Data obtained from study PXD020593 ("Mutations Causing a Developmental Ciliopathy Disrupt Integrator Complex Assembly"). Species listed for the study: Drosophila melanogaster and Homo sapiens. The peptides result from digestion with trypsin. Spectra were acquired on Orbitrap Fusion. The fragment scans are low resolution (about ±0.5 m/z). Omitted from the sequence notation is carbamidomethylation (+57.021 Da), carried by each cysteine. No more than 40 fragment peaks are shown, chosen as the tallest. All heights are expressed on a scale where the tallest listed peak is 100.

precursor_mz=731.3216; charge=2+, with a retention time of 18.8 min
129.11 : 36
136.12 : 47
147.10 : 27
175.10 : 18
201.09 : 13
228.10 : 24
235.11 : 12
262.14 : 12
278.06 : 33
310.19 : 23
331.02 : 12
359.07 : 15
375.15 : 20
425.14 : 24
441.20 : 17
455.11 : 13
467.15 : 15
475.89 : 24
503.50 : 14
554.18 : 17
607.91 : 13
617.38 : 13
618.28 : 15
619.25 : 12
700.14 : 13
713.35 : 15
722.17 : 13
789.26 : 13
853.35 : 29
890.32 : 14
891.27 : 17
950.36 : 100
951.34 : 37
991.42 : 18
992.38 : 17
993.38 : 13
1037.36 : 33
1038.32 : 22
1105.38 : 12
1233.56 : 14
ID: YNM[Oxidation]SPPSDLMYK
Posterior probability: 99%
Alternative assignments: -
Modified residues: oxidation on M3; Elemental formula: C64H96N14O21S2; Calculated mass: 1460.6316 Da; Matched intensity: 55%; Bond coverage: 8 of 11; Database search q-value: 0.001; Source protein: Integrator complex subunit 6 (IntS6, Q9W485); Precursor neutral mass: 1460.629 Da
Peak labels:
129.11  y1-H2O
147.10  y1
278.06  b2
310.19  y2
425.14  b3
441.20  y3
475.89  y8^2+
554.18  y4
722.17  parent-H2O^2+
853.35  y7
890.32  b8-H2O
891.27  b8-NH3
950.36  y8
951.34  y8 iso1
1037.36  y9
1038.32  y9 iso1